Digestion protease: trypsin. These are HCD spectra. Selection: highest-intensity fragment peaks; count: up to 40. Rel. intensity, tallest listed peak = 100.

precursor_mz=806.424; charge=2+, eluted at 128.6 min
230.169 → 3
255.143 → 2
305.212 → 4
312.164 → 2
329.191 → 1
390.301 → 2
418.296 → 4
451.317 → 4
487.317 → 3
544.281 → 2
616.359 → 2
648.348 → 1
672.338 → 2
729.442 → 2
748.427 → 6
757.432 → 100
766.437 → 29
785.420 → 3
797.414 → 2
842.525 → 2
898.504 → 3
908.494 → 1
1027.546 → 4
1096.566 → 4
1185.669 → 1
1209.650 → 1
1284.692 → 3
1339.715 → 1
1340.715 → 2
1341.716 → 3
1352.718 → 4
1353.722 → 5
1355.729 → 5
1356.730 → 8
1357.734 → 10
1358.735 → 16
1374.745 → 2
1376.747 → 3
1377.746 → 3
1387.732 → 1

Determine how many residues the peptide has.
The peptide is 12 residues long.

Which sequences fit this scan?
* (+304.21)-IS(+79.97)ELLQGSAGPR (0.99)

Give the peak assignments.
329.191: y3
544.281: y6
672.338: y7
785.420: y8
898.504: y9
1027.546: y10
418.296: b1
255.143: y2-NH3
312.164: y3-NH3
1096.566: y11-H3PO4
487.317: b2-H3PO4
616.359: b3-H3PO4
729.442: b4-H3PO4
842.525: b5-H3PO4
1185.669: b9-H3PO4
390.301: a1
757.432: precursor-H3PO4++
797.414: precursor-H2O++
305.212: cleaved tag

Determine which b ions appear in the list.
b1.

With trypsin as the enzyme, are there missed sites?
No.